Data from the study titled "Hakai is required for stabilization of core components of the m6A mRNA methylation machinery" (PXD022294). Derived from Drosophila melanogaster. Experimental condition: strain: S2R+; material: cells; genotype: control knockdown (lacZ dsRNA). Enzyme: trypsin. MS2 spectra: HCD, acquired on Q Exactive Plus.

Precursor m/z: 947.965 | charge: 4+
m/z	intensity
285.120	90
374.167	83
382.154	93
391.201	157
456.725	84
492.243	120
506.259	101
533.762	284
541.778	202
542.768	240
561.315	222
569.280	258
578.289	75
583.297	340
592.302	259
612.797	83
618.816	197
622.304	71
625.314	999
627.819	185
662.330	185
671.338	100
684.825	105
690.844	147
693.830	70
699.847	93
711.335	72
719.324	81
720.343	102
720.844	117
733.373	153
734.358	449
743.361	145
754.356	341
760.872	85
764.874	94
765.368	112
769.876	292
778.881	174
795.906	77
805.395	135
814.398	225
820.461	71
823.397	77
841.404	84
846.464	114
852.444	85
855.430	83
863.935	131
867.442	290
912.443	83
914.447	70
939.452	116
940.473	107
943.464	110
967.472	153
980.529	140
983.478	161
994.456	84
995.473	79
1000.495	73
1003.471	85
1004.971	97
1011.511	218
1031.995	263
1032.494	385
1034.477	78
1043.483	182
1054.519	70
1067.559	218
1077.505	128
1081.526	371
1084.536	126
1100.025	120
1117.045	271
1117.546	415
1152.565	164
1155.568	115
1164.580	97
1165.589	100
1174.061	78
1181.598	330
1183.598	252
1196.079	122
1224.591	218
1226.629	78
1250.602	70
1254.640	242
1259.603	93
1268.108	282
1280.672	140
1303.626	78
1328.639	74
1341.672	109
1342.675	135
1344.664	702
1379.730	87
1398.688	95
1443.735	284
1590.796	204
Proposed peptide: VPLEDRTEAATASGSAAVEDDLFVYNSLLEPHM[Oxidation]PK [near certain, 99%]
Chemical formula: C165H258N42O58S
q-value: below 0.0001
Neutral mass: 3787.831 Da
Identified fragments: 382.15 [internal-PHM[Oxidation]], 391.20 [y_3+], 506.26 [b_9++], 541.78 [b_10++], 561.32 [y_5-CH4SO+], 583.30 [b_11-H2O++], 592.30 [b_11++], 618.82 [b_12-H2O++], 625.31 [y_5+], 627.82 [b_12++], 662.33 [b_13-H2O++], 671.34 [b_13++], 690.84 [b_14-H2O++], 699.85 [b_14++], 734.36 [b_15-H2O++], 743.36 [b_15++], 754.36 [y_6+], 769.88 [b_16-H2O++], 778.88 [b_16++], 795.91 [y_13++], 805.40 [b_17-H2O++], 814.40 [b_17++], 852.44 [y_14++], 863.94 [b_18++], 867.44 [y_7+], 940.47 [b_8+], 943.46 [p-H2O++++], 967.47 [y_16++], 980.53 [y_8+], 1011.51 [b_9+], 1032.00 [y_17++], 1032.49 [y_17++ M+1], 1034.48 [b_21-H2O++], 1043.48 [b_21++], 1067.56 [y_9+], 1081.53 [y_18++], 1100.03 [b_22++], 1117.05 [y_19++], 1117.55 [y_19++ M+1], 1152.57 [y_20++], 1164.58 [y_10-NH3+], 1165.59 [b_11-H2O+], 1181.60 [y_10+], 1183.60 [b_11+], 1196.08 [y_21++], 1224.59 [y_22++], 1254.64 [b_12+], 1259.60 [y_23-NH3++], 1268.11 [y_23++], 1280.67 [y_11-CH4SO+], 1303.63 [y_24++], 1341.67 [b_13+], 1342.68 [b_13+ M+1], 1344.66 [y_11+], 1379.73 [y_12-CH4SO+], 1398.69 [b_14+], 1443.74 [y_12+], 1590.80 [y_13+]